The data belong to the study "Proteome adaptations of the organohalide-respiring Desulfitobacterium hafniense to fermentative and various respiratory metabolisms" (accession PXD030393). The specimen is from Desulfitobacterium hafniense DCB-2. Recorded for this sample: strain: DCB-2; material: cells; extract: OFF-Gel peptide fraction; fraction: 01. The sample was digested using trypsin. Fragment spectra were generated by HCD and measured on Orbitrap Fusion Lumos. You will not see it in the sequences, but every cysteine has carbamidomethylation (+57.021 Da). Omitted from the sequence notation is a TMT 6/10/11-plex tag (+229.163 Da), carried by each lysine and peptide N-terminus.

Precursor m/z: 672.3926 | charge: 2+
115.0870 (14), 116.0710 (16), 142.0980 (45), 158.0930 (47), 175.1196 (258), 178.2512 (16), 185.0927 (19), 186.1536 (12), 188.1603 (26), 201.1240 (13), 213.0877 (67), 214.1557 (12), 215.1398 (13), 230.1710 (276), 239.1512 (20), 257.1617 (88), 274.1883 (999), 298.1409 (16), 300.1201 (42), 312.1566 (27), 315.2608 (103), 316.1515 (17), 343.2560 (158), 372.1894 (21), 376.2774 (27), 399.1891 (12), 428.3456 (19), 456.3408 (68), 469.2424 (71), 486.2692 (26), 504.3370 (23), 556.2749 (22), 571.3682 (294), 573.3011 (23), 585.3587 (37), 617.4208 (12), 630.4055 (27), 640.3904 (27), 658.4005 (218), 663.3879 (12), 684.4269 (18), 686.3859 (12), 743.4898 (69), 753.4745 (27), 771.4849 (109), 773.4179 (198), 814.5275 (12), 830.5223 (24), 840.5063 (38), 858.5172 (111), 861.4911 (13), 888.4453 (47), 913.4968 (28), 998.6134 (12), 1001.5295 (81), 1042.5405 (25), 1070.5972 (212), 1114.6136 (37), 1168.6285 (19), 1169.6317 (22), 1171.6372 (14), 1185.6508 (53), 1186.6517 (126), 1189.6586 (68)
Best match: LLDSISPDVR
Probability correct: 99%
Chemical formula: C56[13C]4H103N14[15N]O19; Error: +3.5 ppm; Matched intensity: 84%; Backbone bonds with an ion: 8 of 9; Termini: one end was not made by the enzyme
Annotated peaks:
115.0870 14 ?
116.0710 16 ?
142.0980 45 ?
158.0930 47 y1-17
175.1196 258 y1
178.2512 16 ?
185.0927 19 internal-SP
186.1536 12 ?
188.1603 26 ?
201.1240 13 internal-SI
213.0877 67 internal-PD
214.1557 12 ?
215.1398 13 ?
230.1710 276 intact tag
239.1512 20 ?
257.1617 88 y2-17
274.1883 999 y2
298.1409 16 internal-LDS-18
300.1201 42 internal-SPD
312.1566 27 internal-PDV
315.2608 103 a1
316.1515 17 internal-LDS
343.2560 158 b1
372.1894 21 y3-17
376.2774 27 ?
399.1891 12 internal-SPDV
428.3456 19 a2
456.3408 68 b2
469.2424 71 y4-17
486.2692 26 y4
504.3370 23 ?
556.2749 22 y5-17
571.3682 294 b3
573.3011 23 y5
585.3587 37 ?
617.4208 12 ?
630.4055 27 a4
640.3904 27 b4-18
658.4005 218 b4
663.3879 12 prec-18^2
684.4269 18 ?
686.3859 12 y6
743.4898 69 a5
753.4745 27 b5-18
771.4849 109 b5
773.4179 198 y7
814.5275 12 ?
830.5223 24 a6
840.5063 38 b6-18
858.5172 111 b6
861.4911 13 ?
888.4453 47 y8
913.4968 28 ?
998.6134 12 ?
1001.5295 81 y9
1042.5405 25 ?
1070.5972 212 b8
1114.6136 37 ?
1168.6285 19 ?
1169.6317 22 ?
1171.6372 14 ?
1185.6508 53 ?
1186.6517 126 ?
1189.6586 68 ?